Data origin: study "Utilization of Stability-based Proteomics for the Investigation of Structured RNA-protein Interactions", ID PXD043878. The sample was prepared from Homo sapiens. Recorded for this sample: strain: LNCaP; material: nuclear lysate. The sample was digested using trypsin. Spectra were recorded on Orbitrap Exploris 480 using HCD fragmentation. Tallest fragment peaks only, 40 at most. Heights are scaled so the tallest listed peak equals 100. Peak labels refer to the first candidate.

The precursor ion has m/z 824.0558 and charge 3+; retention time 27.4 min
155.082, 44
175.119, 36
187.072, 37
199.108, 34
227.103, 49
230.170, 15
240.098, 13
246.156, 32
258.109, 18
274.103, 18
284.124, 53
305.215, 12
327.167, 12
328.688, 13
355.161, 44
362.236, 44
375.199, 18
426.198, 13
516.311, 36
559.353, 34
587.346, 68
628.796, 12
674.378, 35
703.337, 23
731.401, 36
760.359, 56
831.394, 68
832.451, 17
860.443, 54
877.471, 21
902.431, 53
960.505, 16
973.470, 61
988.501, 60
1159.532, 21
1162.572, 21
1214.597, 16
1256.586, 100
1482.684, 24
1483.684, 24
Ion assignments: 1256.59: y14, 587.35: b4, 831.39: y9, 973.47: y11, 988.50: b8, 760.36: y8, 860.44: b7, 902.43: y10, 284.12: int(EPG), 227.10: int(PE), 355.16: int(EQP), 155.08: int(PG), 362.24: b1, 187.07: int(GE), 175.12: y1, 516.31: b3, 731.40: b6, 674.38: b5, 199.11: int(PE-CO), 559.35: a4, 246.16: y2, 1483.68: y16 isotope, 1482.68: y16, 703.34: y7, 1159.53: y13, 274.10: int(SGE), 258.11: int(EQ), 375.20: y3, 832.45: a7, 960.51: a8, 1214.60: b10, 240.10: int(EQ-H2O), 426.20: int(PGEAA), 628.80: y14 2+, 305.22: cleaved tag
Peptide candidates:
  (tmtpro)-GPGASGEQPEPGEAAAGGAAEEAR, probability 0.99
Modifications: a TMTpro tag on the N-terminus
Formula: C95[13C]7H161N29[15N]2O40
Calculated mass: 2469.1693 Da
Backbone bonds with an ion: 17 of 23
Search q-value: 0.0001
Source protein: Golgi resident protein GCP60 (ACBD3, Q9H3P7)
Protein positions: 50-73
Protein's organism: Homo sapiens
Precursor neutral mass: 2469.146 Da